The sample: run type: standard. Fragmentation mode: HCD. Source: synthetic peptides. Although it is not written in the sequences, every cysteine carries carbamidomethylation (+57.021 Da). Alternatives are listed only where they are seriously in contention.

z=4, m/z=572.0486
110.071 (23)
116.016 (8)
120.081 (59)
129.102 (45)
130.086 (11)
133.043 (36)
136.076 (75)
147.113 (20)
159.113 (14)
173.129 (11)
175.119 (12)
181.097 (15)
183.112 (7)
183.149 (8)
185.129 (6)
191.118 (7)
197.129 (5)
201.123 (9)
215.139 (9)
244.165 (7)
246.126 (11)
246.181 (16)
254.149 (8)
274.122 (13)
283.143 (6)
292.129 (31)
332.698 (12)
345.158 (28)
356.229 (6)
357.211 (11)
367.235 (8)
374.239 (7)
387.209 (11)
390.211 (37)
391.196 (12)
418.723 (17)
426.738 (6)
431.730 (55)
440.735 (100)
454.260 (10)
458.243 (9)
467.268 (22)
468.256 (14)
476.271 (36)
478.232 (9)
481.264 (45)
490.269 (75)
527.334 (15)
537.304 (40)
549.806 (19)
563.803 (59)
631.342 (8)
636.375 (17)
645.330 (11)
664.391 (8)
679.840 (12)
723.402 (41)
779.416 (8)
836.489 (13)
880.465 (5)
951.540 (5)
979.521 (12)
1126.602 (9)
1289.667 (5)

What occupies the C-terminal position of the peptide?
K, lysine.

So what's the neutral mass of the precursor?
2284.165 Da [(m/z − 1.00728) × 4].

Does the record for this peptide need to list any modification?
No, nothing to report.

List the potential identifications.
{"ARSLVHDTVFYCLSVYQVK": 0.99}

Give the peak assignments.
110.071 -> imm(H), 120.081 -> imm(F), 129.102 -> y(1)-H2O, 130.086 -> y(1)-NH3, 133.043 -> imm(C(cam)), 136.076 -> imm(Y), 147.113 -> y(1), 173.129 -> SL-CO internal, 183.112 -> SL-H2O internal, 201.123 -> SL internal, 246.126 -> CL-CO internal, 246.181 -> y(2), 274.122 -> CL internal, 292.129 -> YQ internal, 332.698 -> b(6)²⁺, 356.229 -> y(3)-H2O, 357.211 -> y(3)-NH3, 374.239 -> y(3), 390.211 -> b(7)²⁺, 391.196 -> VYQ internal, 431.730 -> b(8)-H2O²⁺, 440.735 -> b(8)²⁺, 478.232 -> SVYQ internal, 481.264 -> b(9)-H2O²⁺, 490.269 -> b(9)²⁺, 527.334 -> b(5), 537.304 -> y(4), 563.803 -> b(10)²⁺, 636.375 -> y(5), 645.330 -> b(11)²⁺, 664.391 -> b(6), 723.402 -> y(6), 779.416 -> b(7), 836.489 -> y(7), 880.465 -> b(8), 1126.602 -> b(10), 1289.667 -> b(11)

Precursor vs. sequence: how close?
The theoretical m/z is 572.0491, which gives an error of -0.9 ppm.

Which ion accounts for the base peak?
The ion b(8)²⁺ gives the peak at m/z 440.735; it corresponds to the first 8 residues (ARSLVHDT), charge 2+.

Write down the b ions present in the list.
b5, b6, b7, b8, b9, b10 and b11.

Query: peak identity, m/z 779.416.
m/z 779.416 = b(7); the first 7 residues (ARSLVHD), charge 1+.